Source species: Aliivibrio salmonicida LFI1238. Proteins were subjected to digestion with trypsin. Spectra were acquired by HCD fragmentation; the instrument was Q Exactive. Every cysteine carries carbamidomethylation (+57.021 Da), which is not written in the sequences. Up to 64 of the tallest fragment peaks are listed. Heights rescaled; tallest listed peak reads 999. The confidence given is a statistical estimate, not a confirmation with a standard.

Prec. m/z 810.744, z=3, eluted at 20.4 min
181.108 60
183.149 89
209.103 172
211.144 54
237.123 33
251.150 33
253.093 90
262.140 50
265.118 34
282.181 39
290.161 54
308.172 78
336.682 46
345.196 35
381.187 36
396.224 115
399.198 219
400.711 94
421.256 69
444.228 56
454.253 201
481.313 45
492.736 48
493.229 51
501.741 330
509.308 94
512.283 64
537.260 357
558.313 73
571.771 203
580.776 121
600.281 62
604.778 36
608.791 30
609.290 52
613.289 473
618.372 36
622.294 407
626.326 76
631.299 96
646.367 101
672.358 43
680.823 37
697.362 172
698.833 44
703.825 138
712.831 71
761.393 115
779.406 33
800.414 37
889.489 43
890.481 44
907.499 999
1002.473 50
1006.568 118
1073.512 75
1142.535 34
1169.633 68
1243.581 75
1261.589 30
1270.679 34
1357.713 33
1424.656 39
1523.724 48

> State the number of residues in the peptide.
A total of 22 residues.

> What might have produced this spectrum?
HAVLHNQSDASTYVPLANIHDK
Match confidence: 99%
Lower-ranked matches: none close

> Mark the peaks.
907.499 [y8+]; 622.294 [b12-H2O++]; 537.260 [b10++]; 501.741 [b9++]; 399.198 [y3+]; 571.771 [b11-H2O++]; 454.253 [y8++]; 697.362 [y6+]; 209.103 [b2+]; 703.825 [b13-H2O++]; 580.776 [b11++]; 1006.568 [y9+]; 396.224 [int. PLAN]; 646.367 [int. PLANIH]; 631.299 [b12++]; 400.711 [b7++]; 509.308 [int. PLANI]; 253.093 [int. HD]; 183.149 [int. PL-CO]; 308.172 [b3+]; 626.326 [y5+]; 1073.512 [b10+]; 1243.581 [b12-H2O+]; 558.313 [b5+]; 712.831 [b13++]; 421.256 [b4+]; 1169.633 [y10+]; 512.283 [y4+]; 181.108 [a2+]; 444.228 [b8++]; 290.161 [b3-H2O+]; 211.144 [int. PL]; 493.229 [b9-NH3++]; 262.140 [y2+]; 1002.473 [b9+]; 492.736 [b9-H2O++]; 1523.724 [b14+]; 336.682 [b6++]; 890.481 [y8-NH3+]; 889.489 [y8-H2O+]; 672.358 [b6+]; 1424.656 [b13+]; 282.181 [int. PLA]; 800.414 [b7+]; 381.187 [y3-H2O+]; 1270.679 [y11+]; 265.118 [int. TY]; 1142.535 [b11-H2O+]; 1357.713 [y12+]; 251.150 [int. LH]; 237.123 [int. TY-CO]; 1261.589 [b12+]

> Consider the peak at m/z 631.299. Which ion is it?
The identity of the m/z 631.299 peak is b12++: the first 12 residues (HAVLHNQSDAST), charge 2+.

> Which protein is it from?
2-oxoglutarate dehydrogenase E1 component (sucA, B6EHV4), residues 630 to 651.

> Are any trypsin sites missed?
None present.